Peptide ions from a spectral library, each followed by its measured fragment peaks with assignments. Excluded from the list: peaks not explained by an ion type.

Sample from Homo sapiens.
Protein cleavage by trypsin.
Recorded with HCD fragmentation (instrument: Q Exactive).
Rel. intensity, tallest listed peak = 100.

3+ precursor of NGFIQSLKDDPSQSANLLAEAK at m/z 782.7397
  mz 101.071; relInt 12.1; id Q immonium
  mz 120.081; relInt 99.0; id F immonium
  mz 129.102; relInt 37.6; id y1-18
  mz 130.086; relInt 5.7; id y1-17
  mz 144.077; relInt 14.7; id a2
  mz 147.113; relInt 10.2; id y1
  mz 172.071; relInt 45.6; id b2
  mz 185.092; relInt 3.6; id internal-PS
  mz 198.087; relInt 4.8; id internal-QS-18
  mz 200.139; relInt 6.5; id y2-18
  mz 201.087; relInt 3.6; id internal-AE
  mz 216.098; relInt 6.0; id internal-QS
  mz 218.150; relInt 24.1; id y2
  mz 228.134; relInt 3.4; id internal-NL
  mz 242.150; relInt 8.0; id internal-IQ
  mz 242.185; relInt 3.8; id internal-LK
  mz 291.145; relInt 9.1; id a3
  mz 295.140; relInt 3.8; id internal-PSQ-18
  mz 299.170; relInt 3.2; id internal-ANL
  mz 301.129; relInt 7.1; id b3-18
  mz 302.112; relInt 13.5; id b3-17
  mz 313.151; relInt 4.3; id internal-PSQ
  mz 319.139; relInt 100.0; id b3
  mz 329.181; relInt 17.0; id y3-18
  mz 347.192; relInt 8.9; id y3
  mz 359.156; relInt 8.0; id internal-KDD
  mz 386.201; relInt 3.9; id internal-SANL
  mz 418.229; relInt 23.5; id y4
  mz 432.223; relInt 5.7; id b4
  mz 444.246; relInt 4.4; id internal-SLKD
  mz 531.313; relInt 14.0; id y5
  mz 644.396; relInt 6.4; id y6
  mz 758.441; relInt 11.0; id y7
  mz 793.904; relInt 3.1; id y15^2
  mz 794.406; relInt 3.7; id y15^2 isotope
  mz 829.478; relInt 10.1; id y8
  mz 916.508; relInt 20.7; id y9
  mz 949.481; relInt 5.8; id y18-17^2
  mz 1027.537; relInt 4.5; id y10-17
  mz 1044.568; relInt 5.0; id y10
  mz 1118.547; relInt 6.2; id b10
  mz 1131.594; relInt 4.6; id y11
  mz 1228.651; relInt 17.9; id y12
  mz 1343.670; relInt 3.6; id y13
  mz 1458.697; relInt 6.0; id y14
P(correct): 0.99

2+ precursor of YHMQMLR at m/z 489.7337
  mz 101.071; relInt 8.9; id Q immonium
  mz 110.071; relInt 100.0; id H immonium
  mz 112.087; relInt 6.4; id R-17 immonium
  mz 136.076; relInt 53.7; id Y immonium
  mz 158.092; relInt 9.2; id y1-17
  mz 175.119; relInt 46.6; id y1
  mz 241.111; relInt 4.2; id internal-HM-28
  mz 269.105; relInt 9.0; id internal-HM
  mz 273.134; relInt 25.9; id a2
  mz 288.202; relInt 3.4; id y2
  mz 301.129; relInt 58.0; id b2
  mz 408.201; relInt 33.7; id y6^2
  mz 432.170; relInt 6.3; id b3
  mz 547.298; relInt 41.0; id y4
  mz 661.317; relInt 4.8; id y5-17
  mz 678.338; relInt 100.0; id y5
  mz 815.399; relInt 6.9; id y6
P(correct): 0.99

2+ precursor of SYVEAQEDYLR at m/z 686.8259
  mz 101.072; relInt 9.6; id Q immonium
  mz 102.055; relInt 7.3; id E immonium
  mz 136.076; relInt 35.6; id Y immonium
  mz 173.092; relInt 3.2; id internal-EA-28
  mz 175.119; relInt 23.7; id y1
  mz 183.077; relInt 4.2; id internal-EA-18
  mz 200.103; relInt 5.0; id internal-AQ
  mz 201.087; relInt 2.4; id internal-EA
  mz 201.124; relInt 12.9; id internal-VE-28
  mz 223.108; relInt 100.0; id a2
  mz 229.118; relInt 12.8; id internal-VE
  mz 245.077; relInt 3.1; id internal-ED
  mz 251.103; relInt 57.6; id b2
  mz 271.177; relInt 3.1; id y2-17
  mz 279.099; relInt 2.8; id internal-DY
  mz 288.203; relInt 5.6; id y2
  mz 300.157; relInt 3.4; id internal-VEA
  mz 350.172; relInt 8.3; id b3
  mz 434.244; relInt 2.6; id y3-17
  mz 451.268; relInt 21.1; id y3
  mz 566.294; relInt 11.3; id y4
  mz 695.337; relInt 11.9; id y5
  mz 805.384; relInt 2.8; id y6-18
  mz 806.373; relInt 4.7; id y6-17
  mz 823.396; relInt 16.0; id y6
  mz 894.433; relInt 36.4; id y7
  mz 1005.465; relInt 6.8; id y8-18
  mz 1006.456; relInt 4.6; id y8-17
  mz 1023.475; relInt 41.3; id y8
  mz 1122.545; relInt 20.9; id y9
P(correct): 0.99

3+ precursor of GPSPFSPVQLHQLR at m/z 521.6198
  mz 101.071; relInt 15.4; id Q immonium
  mz 110.072; relInt 18.0; id H immonium
  mz 120.081; relInt 48.6; id F immonium
  mz 127.087; relInt 100.0; id a2
  mz 155.082; relInt 97.8; id b2
  mz 157.098; relInt 26.7; id internal-PS-28
  mz 169.134; relInt 20.3; id internal-PV-28
  mz 175.119; relInt 26.1; id y1
  mz 185.092; relInt 36.9; id internal-PS
  mz 197.129; relInt 15.1; id internal-PV
  mz 207.113; relInt 8.5; id internal-FS-28
  mz 217.134; relInt 47.9; id internal-PF-28
  mz 224.103; relInt 6.5; id b3-18
  mz 235.108; relInt 8.9; id internal-FS
  mz 242.114; relInt 24.2; id b3
  mz 245.129; relInt 27.1; id internal-PF
  mz 314.149; relInt 26.3; id internal-SPF-18
  mz 325.187; relInt 13.4; id internal-PVQ
  mz 332.162; relInt 20.4; id internal-SPF
  mz 416.262; relInt 19.8; id y3
  mz 447.269; relInt 9.8; id y7^2
  mz 495.796; relInt 32.9; id y8^2
  mz 539.312; relInt 26.6; id y9^2
  mz 553.321; relInt 40.0; id y4
  mz 661.370; relInt 7.2; id y11^2
  mz 666.406; relInt 31.7; id y5
  mz 777.434; relInt 8.0; id y6-17
  mz 794.465; relInt 39.1; id y6
  mz 893.531; relInt 14.5; id y7
  mz 990.585; relInt 64.7; id y8
  mz 1077.620; relInt 25.9; id y9
P(correct): 0.99

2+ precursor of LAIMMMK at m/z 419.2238
  mz 104.053; relInt 36.9; id M immonium
  mz 129.103; relInt 52.3; id y1-18
  mz 130.087; relInt 43.7; id y1-17
  mz 147.113; relInt 77.5; id y1
  mz 157.134; relInt 100.0; id a2
  mz 185.129; relInt 59.2; id b2
  mz 260.141; relInt 10.5; id y2-18
  mz 278.154; relInt 62.6; id y2
  mz 316.169; relInt 36.5; id internal-AIM
  mz 376.172; relInt 17.5; id internal-IMM
  mz 394.126; relInt 4.3; id internal-MMM
  mz 409.194; relInt 42.3; id y3
  mz 447.209; relInt 8.7; id internal-AIMM
  mz 540.235; relInt 42.5; id y4
  mz 653.320; relInt 29.1; id y5
  mz 724.359; relInt 29.9; id y6
P(correct): 0.99